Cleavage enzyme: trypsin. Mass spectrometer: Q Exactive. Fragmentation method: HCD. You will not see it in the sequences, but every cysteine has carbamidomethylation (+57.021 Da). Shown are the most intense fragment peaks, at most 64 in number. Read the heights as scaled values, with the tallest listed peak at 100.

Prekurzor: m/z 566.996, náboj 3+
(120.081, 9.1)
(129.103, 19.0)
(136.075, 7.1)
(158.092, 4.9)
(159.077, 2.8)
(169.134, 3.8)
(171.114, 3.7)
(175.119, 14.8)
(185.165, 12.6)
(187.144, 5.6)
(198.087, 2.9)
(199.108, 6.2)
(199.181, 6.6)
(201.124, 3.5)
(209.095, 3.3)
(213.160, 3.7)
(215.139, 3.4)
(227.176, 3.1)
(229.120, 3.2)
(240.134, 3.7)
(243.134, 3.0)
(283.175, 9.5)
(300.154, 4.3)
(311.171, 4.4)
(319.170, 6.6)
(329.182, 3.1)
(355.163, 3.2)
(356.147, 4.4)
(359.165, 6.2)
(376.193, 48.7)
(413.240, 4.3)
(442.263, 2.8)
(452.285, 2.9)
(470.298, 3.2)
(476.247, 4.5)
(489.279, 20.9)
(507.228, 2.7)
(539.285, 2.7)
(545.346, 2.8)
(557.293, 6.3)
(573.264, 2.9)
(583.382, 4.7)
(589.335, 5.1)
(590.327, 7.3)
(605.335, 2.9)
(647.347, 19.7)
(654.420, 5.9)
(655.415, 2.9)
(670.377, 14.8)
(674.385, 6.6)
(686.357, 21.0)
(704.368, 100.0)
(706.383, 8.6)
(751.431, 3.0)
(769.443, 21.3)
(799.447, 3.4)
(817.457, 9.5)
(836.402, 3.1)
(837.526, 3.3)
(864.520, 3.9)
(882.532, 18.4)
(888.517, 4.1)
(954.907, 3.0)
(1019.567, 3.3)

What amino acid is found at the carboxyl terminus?
Residue: arginine (R).

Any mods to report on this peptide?
Nope.

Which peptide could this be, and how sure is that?
VLKELADLLGGTIGGSR (confident, 99%)

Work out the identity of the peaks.
mz,ion
175.119,y1
319.170,y3
376.193,y4
489.279,y5
590.327,y6
647.347,y7
704.368,y8
817.457,y9
213.160,b2
470.298,b4
583.382,b5
654.420,b6
769.443,b7
882.532,b8
158.092,y1-NH3
359.165,y4-NH3
686.357,y8-H2O
799.447,y9-H2O
452.285,b4-H2O
751.431,b7-H2O
864.520,b8-H2O
185.165,a2
159.077,int. GT
171.114,int. LG
187.144,int. TI-CO
199.181,int. LL-CO
201.124,int. DL-CO
215.139,int. TI
227.176,int. LL
229.120,int. DL
243.134,int. EL
300.154,int. LAD
329.182,int. LGGT
413.240,int. LADL
442.263,int. KELA

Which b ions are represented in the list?
b2, b4, b5, b6, b7 and b8.

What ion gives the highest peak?
The peak at m/z 704.368 belongs to y8, i.e. the last 8 residues (GGTIGGSR), charge 1+.

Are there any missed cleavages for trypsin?
The sequence shows 1: after K3.

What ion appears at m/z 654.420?
Identity of m/z 654.420: b6 - the first 6 residues (VLKELA), charge 1+.